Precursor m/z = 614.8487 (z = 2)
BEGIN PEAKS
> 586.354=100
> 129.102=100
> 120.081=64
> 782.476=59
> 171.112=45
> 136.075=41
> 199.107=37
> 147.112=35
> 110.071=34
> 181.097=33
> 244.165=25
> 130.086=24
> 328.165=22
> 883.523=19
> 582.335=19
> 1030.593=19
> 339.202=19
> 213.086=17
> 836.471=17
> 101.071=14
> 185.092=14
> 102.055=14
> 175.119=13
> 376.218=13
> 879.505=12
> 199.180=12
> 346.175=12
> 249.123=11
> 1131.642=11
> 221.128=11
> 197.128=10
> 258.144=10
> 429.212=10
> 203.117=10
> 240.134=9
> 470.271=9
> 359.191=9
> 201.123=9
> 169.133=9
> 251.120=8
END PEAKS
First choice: PTFTPVPIQTK
Posterior probability: 0.99
Competing matches: none found
PTMs: none | Elemental formula: C58H93N13O16 | Theoretical neutral mass: 1227.6863 Da | Error: -2.8 ppm | Share of listed intensity explained: 71% | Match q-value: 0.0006 | Neutral mass: 1227.683 Da | Specificity: one end was not made by the enzyme
Matched peaks:
BEGIN PEAKS
> 586.354=100 = y5
> 129.102=100 = y1-H2O
> 120.081=64 = Imm-F
> 782.476=59 = y7
> 171.112=45 = a2
> 136.075=41 = ?
> 199.107=37 = b2
> 147.112=35 = y1
> 110.071=34 = ?
> 181.097=33 = b2-H2O
> 244.165=25 = ?
> 130.086=24 = y1-NH3
> 328.165=22 = b3-H2O
> 883.523=19 = y8
> 582.335=19 = ?
> 1030.593=19 = y9
> 339.202=19 = internal PIQ
> 213.086=17 = ?
> 836.471=17 = ?
> 101.071=14 = Imm-Q
> 185.092=14 = ?
> 102.055=14 = ?
> 175.119=13 = ?
> 376.218=13 = y3
> 879.505=12 = ?
> 199.180=12 = ?
> 346.175=12 = b3
> 249.123=11 = internal TF
> 1131.642=11 = y10
> 221.128=11 = internal TF-CO
> 197.128=10 = internal PV
> 258.144=10 = ?
> 429.212=10 = b4-H2O
> 203.117=10 = ?
> 240.134=9 = ?
> 470.271=9 = ?
> 359.191=9 = y3-NH3
> 201.123=9 = ?
> 169.133=9 = internal PV-CO
> 251.120=8 = ?
END PEAKS

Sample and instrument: The digest was prepared with trypsin. Instrument = Q Exactive HF-X.